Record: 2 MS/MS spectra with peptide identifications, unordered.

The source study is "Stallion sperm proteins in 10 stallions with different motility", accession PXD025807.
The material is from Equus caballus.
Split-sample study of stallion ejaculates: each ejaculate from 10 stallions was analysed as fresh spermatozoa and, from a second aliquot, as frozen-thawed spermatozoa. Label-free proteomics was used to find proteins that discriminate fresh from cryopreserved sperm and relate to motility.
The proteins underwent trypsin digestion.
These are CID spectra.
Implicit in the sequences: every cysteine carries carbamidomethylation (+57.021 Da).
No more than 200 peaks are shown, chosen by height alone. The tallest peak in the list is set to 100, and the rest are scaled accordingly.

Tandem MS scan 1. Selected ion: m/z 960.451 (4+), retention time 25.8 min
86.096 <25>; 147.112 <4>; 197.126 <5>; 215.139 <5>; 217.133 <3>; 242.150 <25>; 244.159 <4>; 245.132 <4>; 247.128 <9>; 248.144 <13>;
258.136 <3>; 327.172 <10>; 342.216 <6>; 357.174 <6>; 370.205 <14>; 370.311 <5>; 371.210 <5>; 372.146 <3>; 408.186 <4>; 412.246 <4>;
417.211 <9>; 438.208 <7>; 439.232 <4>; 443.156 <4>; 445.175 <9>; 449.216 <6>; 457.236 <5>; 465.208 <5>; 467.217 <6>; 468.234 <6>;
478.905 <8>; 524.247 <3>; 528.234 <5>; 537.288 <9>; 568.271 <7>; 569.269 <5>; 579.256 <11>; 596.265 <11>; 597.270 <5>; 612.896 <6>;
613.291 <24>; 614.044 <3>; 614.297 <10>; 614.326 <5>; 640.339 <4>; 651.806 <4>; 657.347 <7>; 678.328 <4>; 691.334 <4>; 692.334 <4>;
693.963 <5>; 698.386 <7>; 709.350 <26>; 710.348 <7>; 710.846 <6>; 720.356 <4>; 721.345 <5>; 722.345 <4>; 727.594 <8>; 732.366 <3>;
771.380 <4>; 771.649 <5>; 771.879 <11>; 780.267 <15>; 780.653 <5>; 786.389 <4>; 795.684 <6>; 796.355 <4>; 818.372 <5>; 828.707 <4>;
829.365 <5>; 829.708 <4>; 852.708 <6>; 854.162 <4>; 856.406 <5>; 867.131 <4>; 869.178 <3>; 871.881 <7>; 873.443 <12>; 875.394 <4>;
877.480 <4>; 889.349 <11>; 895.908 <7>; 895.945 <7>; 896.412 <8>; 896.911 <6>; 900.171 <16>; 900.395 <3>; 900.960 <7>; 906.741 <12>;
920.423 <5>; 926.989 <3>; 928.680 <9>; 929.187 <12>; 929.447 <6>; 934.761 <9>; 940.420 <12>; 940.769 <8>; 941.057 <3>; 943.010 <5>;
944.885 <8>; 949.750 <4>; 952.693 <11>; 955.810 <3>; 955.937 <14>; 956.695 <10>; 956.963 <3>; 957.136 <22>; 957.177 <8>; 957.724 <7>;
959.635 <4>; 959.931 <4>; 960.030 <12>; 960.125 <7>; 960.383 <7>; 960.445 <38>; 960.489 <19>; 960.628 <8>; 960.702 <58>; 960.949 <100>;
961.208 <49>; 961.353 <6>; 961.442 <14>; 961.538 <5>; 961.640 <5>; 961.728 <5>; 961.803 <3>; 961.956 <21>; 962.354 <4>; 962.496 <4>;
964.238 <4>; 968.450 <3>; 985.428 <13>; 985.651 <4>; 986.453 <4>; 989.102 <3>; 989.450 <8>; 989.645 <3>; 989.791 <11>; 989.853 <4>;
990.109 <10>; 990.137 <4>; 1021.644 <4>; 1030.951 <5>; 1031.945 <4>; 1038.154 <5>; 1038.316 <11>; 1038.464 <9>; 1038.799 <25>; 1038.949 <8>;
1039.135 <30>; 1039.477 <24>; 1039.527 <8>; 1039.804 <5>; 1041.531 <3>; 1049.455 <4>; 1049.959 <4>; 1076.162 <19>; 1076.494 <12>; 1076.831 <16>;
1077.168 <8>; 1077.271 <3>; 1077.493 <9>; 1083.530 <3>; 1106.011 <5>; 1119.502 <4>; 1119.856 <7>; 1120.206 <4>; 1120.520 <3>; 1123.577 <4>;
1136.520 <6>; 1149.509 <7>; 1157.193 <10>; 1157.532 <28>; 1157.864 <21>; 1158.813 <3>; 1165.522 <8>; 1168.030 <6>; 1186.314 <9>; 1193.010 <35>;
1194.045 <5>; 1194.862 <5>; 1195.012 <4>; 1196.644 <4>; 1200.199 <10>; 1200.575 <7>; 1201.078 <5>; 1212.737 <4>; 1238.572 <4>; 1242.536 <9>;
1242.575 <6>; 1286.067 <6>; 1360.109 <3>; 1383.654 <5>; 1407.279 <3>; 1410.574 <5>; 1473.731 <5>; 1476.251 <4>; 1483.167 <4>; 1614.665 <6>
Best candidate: AGLQNELFFTFSVSSIEPEKGPKPCADHNCESSR
Confidence: strong
Peak assignments: immonium L/I (86.096), b3 (242.150), int. NEL (357.174), b4 (370.205), b4 M+1 (371.210), int. QNE (372.146), y7++ (445.175), b5-NH3 (467.217), b6-NH3 (596.265), b6-NH3 M+1 (597.270), b6 (613.291), b6 M+1 (614.297), b7-NH3 (709.350), b7-NH3 M+1 (710.348), y21+++ (795.684), y22+++ (828.707), b8-NH3 (856.406), y15++ (871.881), b8 (873.443), y7 (889.349), y24+++ (906.741), y25+++ (940.420), precursor-H2O++++ (955.937), precursor++++ (960.445), precursor++++ M+1 (960.702), precursor++++ M+2 (960.949), precursor++++ M+3 (961.208), y26+++ (989.450), y26+++ M+1 (989.791), y27+++ (1038.464), y27+++ M+1 (1038.799), y27+++ M+2 (1039.135), y27+++ M+3 (1039.477), y18++ (1049.455), y18++ M+1 (1049.959), y28+++ (1076.162), y28+++ M+1 (1076.494), y28+++ M+2 (1076.831), y28+++ M+3 (1077.168), y19++ (1106.011), y20++ (1149.509), y30+++ (1157.193), y30+++ M+1 (1157.532), y30+++ M+2 (1157.864), y21++ (1193.010), y22++ (1242.575), y23++ (1286.067), y14 (1614.665)

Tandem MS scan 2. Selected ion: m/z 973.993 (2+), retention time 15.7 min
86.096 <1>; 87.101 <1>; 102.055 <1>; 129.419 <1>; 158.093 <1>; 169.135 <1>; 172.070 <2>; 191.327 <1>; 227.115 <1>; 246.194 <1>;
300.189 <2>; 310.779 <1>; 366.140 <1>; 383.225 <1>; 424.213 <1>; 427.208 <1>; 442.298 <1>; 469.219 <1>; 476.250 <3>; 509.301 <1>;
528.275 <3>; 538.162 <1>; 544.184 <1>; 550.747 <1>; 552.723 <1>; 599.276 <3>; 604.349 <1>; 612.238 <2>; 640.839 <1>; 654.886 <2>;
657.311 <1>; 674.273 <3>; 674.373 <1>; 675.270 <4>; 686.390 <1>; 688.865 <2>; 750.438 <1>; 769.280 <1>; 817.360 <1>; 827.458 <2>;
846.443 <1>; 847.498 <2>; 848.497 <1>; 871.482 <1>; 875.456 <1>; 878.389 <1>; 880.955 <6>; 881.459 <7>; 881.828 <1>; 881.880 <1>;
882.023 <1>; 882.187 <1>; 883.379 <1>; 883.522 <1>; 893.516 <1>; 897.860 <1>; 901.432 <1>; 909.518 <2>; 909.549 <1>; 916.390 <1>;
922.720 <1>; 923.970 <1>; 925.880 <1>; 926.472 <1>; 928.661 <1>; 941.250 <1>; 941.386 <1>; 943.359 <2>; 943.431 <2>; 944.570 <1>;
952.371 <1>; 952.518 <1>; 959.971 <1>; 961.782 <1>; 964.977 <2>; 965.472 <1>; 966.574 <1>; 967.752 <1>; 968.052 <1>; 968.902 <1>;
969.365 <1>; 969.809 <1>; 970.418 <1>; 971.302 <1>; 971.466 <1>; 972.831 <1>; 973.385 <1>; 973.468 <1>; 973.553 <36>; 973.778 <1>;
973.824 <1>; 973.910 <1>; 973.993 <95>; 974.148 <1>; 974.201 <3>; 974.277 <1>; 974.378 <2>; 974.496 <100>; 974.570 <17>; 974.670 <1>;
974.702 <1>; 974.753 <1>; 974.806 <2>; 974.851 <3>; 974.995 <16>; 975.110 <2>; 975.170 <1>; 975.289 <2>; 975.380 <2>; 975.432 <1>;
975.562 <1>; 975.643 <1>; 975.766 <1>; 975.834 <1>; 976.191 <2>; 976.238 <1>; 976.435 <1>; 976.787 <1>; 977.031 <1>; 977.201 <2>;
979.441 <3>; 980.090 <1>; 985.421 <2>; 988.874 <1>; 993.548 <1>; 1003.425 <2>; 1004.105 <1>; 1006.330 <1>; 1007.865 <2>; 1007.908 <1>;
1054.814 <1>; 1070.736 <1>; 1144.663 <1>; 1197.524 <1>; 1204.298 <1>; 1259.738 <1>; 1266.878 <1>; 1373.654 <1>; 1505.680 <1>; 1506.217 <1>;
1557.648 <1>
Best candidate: ADSREDEISPPPPNPVVK
Confidence: strong
Peak assignments: immonium L/I (86.096), immonium E (102.055), y4 (442.298), b10++ (550.747), b11++ (599.276), b6 (674.273), y7 (750.438), y8 (847.498), y8 M+1 (848.497), y16++ (880.955), y16++ M+1 (881.459), b8 (916.390), y9 (944.570), precursor-H2O++ (964.977), precursor-H2O++ M+1 (965.472), precursor++ (973.993), a9 (975.432), b9-H2O (985.421), b9 (1003.425), y11 (1144.663), b11 (1197.524), b13-H2O (1373.654), b14 (1505.680)